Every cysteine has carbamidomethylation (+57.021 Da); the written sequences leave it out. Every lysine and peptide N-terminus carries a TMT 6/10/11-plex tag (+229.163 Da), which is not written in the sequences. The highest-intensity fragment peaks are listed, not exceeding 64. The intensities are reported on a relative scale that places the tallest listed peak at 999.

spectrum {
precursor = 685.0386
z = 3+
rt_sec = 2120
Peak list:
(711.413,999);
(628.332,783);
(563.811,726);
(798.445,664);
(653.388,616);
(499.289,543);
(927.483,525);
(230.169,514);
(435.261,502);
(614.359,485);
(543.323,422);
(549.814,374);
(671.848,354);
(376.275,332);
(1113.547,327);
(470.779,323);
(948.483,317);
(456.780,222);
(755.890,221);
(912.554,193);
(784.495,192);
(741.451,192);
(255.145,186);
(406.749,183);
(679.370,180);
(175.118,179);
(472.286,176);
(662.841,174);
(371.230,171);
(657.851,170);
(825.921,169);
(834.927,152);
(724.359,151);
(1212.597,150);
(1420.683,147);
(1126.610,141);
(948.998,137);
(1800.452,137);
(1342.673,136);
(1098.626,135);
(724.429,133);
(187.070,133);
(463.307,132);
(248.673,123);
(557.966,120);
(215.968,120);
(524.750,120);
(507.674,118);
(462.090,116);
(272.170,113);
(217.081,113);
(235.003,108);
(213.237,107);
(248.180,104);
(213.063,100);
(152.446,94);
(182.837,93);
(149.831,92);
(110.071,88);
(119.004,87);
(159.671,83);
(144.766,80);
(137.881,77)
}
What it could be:
* RGLGAGAGAGEESPAASLPR (confident, 99%)
Modifications: only the fixed ones
Calculated mass: 2052.0915 Da
Intensity explained: 64%
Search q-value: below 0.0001
Protein: Cytochrome b5 heme-binding domain-containing protein (PGRMC2, A0ABI7XCH6)
Position in protein: 110-129
Residues whose order the peaks leave open: R1-G6
Fragment assignments: 175.118 y1+, 272.170 y2+, 472.286 y4+, 543.323 y5+, 614.359 y6+, 711.413 y7+, 798.445 y8+, 927.483 y9+, 1113.547 y11+, 741.451 b6+, 371.230 b6++, 406.749 b7++, 435.261 b8++, 470.779 b9++, 499.289 b10++, 1126.610 b11+, 563.811 b11++, 628.332 b12++, 1342.673 b13+, 671.848 b13++, 755.890 b15++, 834.927 b17++, 255.145 y2-NH3+, 724.429 b6-NH3+, 662.841 b13-H2O++, 825.921 b17-H2O++, 187.070 int. GE, 217.081 int. ES, 230.169 intact tag

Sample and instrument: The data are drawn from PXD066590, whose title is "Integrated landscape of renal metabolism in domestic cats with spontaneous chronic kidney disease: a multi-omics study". This one is from Felis catus. Sample conditions: material: kidney cortex. Digested with trypsin. Mass spectrometer used: Orbitrap Fusion Lumos.